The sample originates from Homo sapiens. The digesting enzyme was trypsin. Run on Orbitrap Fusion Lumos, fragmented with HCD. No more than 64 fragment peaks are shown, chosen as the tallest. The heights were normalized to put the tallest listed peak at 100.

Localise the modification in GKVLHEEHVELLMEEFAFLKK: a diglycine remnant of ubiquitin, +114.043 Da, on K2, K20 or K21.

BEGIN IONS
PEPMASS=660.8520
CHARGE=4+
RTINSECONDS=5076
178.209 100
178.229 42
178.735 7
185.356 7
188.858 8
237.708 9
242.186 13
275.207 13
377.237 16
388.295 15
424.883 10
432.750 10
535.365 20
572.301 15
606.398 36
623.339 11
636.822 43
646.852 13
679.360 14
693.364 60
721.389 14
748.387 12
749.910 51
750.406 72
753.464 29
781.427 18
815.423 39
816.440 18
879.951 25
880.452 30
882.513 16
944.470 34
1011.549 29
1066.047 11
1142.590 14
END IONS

Fits K2, not K20: b10++ at 636.822, b11++ at 693.364 and b12++ at 749.910. b10++ at 636.822, b11++ at 693.364 and b12++ at 749.910: consistent with K2, not with K21. The site is K2, that is, GK[GG]VLHEEHVELLMEEFAFLKK.

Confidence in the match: 99%
Peak labels: 242.186 [int LK], 275.207 [y2], 377.237 [y6++], 388.295 [y3], 424.883 [b10+++], 432.750 [y7-H2O++], 535.365 [y4], 572.301 [b9++], 606.398 [y5], 636.822 [b10++], 693.364 [b11++], 749.910 [b12++], 750.406 [b12++ 13C], 753.464 [y6], 815.423 [b13++], 879.951 [b14++], 880.452 [b14++ 13C], 882.513 [y7], 944.470 [b15++], 1011.549 [y8], 1142.590 [y9]